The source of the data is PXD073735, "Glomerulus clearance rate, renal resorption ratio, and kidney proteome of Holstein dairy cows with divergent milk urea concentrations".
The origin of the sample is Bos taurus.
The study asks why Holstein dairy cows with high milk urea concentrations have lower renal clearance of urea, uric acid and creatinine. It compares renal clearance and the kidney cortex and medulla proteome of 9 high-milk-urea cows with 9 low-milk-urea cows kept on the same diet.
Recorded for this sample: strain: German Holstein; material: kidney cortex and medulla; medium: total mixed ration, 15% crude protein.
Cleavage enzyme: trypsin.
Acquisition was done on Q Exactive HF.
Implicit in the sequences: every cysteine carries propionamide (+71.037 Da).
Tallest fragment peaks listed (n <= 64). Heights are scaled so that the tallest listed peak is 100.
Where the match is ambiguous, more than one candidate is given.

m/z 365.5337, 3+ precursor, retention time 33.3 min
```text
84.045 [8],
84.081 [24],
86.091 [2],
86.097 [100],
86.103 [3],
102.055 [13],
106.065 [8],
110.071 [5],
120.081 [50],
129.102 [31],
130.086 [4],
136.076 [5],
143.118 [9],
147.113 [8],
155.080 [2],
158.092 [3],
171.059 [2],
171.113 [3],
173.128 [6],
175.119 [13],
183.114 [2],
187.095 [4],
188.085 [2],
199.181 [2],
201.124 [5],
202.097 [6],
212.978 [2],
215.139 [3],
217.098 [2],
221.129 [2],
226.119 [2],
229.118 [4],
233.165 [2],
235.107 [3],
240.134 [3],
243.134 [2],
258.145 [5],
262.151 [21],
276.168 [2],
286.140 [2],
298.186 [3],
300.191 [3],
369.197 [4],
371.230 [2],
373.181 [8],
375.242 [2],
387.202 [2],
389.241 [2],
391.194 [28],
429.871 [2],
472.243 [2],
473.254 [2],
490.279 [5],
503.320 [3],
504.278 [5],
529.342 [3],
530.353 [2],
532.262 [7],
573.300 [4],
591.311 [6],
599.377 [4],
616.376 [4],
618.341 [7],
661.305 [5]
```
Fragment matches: 175.119 is y1+ +R, 262.151 is y2+ +S, 391.194 is y3+ +E, 276.168 is b2+ +FK, 375.242 is b3+ +V, 504.278 is b4+ +E, 591.311 is b5+ +S, 158.092 is y1-NH3+, 373.181 is y3-H2O+, 187.095 is y3-H2O++, 573.300 is b5-H2O+, 173.128 is internal SL-CO, 183.114 is internal SL-H2O, 201.124 is internal SL, 215.139 is internal LE-CO, 229.118 is internal VE, 243.134 is internal LE, 84.045 is immonium E-H2O, 84.081 is immonium K-NH3, 86.097 is immonium L/I, 102.055 is immonium E, 120.081 is immonium F
Ranking:
  FKVESLESR: confident, 99%
Mods: none
Elemental formula: C48H79N13O16
Calculated mass: 1093.5768 Da
Precursor error: +2.3 ppm
Matched intensity: 64%
Stretches of unproven order: F1-K2